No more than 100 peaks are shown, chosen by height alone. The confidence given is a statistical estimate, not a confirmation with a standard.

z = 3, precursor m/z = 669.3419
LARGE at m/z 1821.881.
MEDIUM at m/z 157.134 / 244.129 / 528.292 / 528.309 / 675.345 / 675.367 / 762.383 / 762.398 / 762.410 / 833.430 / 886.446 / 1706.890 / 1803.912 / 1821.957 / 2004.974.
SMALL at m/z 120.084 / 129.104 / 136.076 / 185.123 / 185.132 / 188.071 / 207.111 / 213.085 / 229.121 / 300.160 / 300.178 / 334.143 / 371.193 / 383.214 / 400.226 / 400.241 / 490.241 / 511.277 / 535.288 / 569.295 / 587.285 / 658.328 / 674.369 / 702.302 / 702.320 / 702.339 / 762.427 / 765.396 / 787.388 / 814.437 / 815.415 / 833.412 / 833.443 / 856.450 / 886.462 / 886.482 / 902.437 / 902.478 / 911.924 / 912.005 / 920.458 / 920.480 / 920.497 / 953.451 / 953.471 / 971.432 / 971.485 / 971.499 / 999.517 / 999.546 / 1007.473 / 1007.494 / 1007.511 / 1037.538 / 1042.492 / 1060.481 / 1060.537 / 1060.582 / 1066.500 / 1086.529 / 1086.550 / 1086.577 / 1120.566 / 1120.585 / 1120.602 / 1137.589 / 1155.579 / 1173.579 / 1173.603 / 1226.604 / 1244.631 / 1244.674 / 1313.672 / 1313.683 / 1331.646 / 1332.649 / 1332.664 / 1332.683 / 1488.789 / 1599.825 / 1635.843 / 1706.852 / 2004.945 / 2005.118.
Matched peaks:
| m/z | ion |
|---|---|
| 244.129 | y2 +PQ |
| 400.226 | y3 +R |
| 528.292 | y4 +Q |
| 675.367 | y5 +F |
| 762.383 | y6 +S |
| 833.430 | y7 +A |
| 920.458 | y8 +S |
| 1007.494 | y9 +S |
| 1120.566 | y10 +L |
| 1332.649 | y12 +PD |
| 1635.843 | y14 +FR |
| 1706.852 | y15 +A |
| 1821.881 | y16 +D |
| 185.132 | b2 +AI |
| 300.160 | b3 +D |
| 371.193 | b4 +A |
| 674.369 | b6 +FR |
| 886.446 | b8 +PD |
| 999.517 | b9 +L |
| 1086.550 | b10 +S |
| 1173.579 | b11 +S |
| 1244.631 | b12 +A |
| 1331.646 | b13 +S |
| 658.328 | y5-NH3 |
| 815.415 | y7-H2O |
| 902.437 | y8-H2O |
| 1803.912 | y16-H2O |
| 1155.579 | b11-H2O |
| 1226.604 | b12-H2O |
| 1313.672 | b13-H2O |
| 157.134 | a2 |
| 213.085 | internal PD |
| 490.241 | internal DAFR |
Rank 1: AIDAFRPDLSSASFQRPQ
Conf.: near certain
Runners-up: nothing close
PTMs: none | Theoretical neutral mass: 2005.0017 Da | Mass error: +1.1 ppm | From protein: TNF receptor-associated factor 1 (TRAF1, Q13077) | Taxon: Homo sapiens | Observed mass: 2005.004 Da

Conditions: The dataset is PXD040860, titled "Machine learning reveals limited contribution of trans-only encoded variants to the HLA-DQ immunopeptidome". Organism: Homo sapiens. Note that the peptides were measured with no protease digestion. Recorded on TripleTOF 5600.